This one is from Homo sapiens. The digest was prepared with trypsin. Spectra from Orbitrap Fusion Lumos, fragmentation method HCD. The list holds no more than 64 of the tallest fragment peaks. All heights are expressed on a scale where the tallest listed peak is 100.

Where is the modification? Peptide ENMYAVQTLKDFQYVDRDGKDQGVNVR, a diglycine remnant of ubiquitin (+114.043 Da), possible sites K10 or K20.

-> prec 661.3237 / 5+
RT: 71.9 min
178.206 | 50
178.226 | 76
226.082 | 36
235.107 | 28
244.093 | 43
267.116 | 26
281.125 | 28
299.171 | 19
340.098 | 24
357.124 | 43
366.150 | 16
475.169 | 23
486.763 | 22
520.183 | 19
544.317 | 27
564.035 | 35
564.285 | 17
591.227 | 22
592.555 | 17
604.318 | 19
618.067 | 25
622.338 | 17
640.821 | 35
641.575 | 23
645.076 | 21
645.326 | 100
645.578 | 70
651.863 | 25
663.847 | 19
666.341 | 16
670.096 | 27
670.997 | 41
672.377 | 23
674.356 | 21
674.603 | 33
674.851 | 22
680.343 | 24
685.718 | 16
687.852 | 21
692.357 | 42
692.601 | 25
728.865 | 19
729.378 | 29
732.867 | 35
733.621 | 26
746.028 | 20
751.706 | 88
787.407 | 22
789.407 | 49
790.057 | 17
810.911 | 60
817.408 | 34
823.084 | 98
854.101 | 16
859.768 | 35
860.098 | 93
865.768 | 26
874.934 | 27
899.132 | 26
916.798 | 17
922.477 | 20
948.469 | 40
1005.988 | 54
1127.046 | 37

Agreement with y17^3 at 670.997, y14^2 at 810.911 and y17^2 at 1005.988 is found for K10 but not for K20. Assigned site K10: ENMYAVQTLK[GG]DFQYVDRDGKDQGVNVR.

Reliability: 99%
Marked peaks: 544.317 (y5), 672.377 (y6), 787.407 (y7), 486.763 (y9^2), 622.338 (y11^2), 729.378 (y13^2), 810.911 (y14^2), 874.934 (y15^2), 948.469 (y16^2), 1005.988 (y17^2), 670.997 (y17^3), 1127.046 (y18^2), 751.706 (y18^3), 789.407 (y19^3), 823.084 (y20^3), 865.768 (y21^3), 922.477 (y23^3), 244.093 (b2), 226.082 (b2-18), 357.124 (b3-18), 520.183 (b4-18), 591.227 (b5-18), 299.171 (internal AVQ), 366.150 (internal MYA)